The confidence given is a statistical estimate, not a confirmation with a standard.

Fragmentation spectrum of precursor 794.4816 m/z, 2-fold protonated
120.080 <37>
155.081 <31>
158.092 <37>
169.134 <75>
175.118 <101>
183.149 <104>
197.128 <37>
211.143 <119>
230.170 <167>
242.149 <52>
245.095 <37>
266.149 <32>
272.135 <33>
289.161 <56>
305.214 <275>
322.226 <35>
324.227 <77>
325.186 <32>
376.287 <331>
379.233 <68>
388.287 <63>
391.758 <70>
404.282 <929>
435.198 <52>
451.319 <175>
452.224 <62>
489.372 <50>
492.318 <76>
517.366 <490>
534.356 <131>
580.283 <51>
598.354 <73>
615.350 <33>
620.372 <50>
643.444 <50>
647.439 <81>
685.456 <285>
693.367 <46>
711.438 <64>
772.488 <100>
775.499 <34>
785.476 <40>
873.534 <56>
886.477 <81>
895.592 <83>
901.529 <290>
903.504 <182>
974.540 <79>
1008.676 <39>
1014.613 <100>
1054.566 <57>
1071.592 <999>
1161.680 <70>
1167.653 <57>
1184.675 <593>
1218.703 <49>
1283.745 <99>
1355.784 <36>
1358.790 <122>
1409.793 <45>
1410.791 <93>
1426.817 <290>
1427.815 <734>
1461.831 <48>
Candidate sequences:
1. (+304.21)-VLPAPILQYGGR	0.99
Elemental formula: C68[13C]7H123N17[15N]2O18
Monoisotopic mass: 1586.9469 Da
Error: +1.1 ppm
Explained intensity: 63%
Backbone bonds with an ion: 9 of 11
Protein match: Protein argonaute-1 (Ago1, Q8CJG1)
Protein positions: 410-421
Residues whose order the peaks leave open: P5-I6
Assignments: [(158.092, "y1-NH3"), (175.118, "y1"), (183.149, "internal LP-CO"), (211.143, "internal LP"), (242.149, "internal LQ"), (266.149, "internal PAP"), (272.135, "y3-NH3"), (289.161, "y3"), (305.214, "cleaved tag"), (324.227, "internal PIL"), (376.287, "a1"), (379.233, "internal LPAP"), (404.282, "b1"), (435.198, "y4-NH3"), (452.224, "y4"), (489.372, "a2"), (492.318, "internal PAPIL"), (517.366, "b2"), (580.283, "y5"), (615.350, "internal PILQY"), (620.372, "internal PAPILQ"), (685.456, "b4"), (693.367, "y6"), (785.476, "precursor-H2O^2"), (886.477, "y8-NH3"), (895.592, "b6"), (903.504, "y8"), (974.540, "y9"), (1008.676, "b7"), (1054.566, "y10-NH3"), (1071.592, "y10"), (1167.653, "y11-NH3"), (1184.675, "y11")]

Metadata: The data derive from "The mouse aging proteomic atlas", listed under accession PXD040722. The sample comes from Mus musculus. Experimental condition: strain: C57BL/6J; genotype: wild type; mixed in run: ages 6, 15, 24 and 30 months. Digestion was done with trypsin. Data acquired on Orbitrap Fusion Lumos.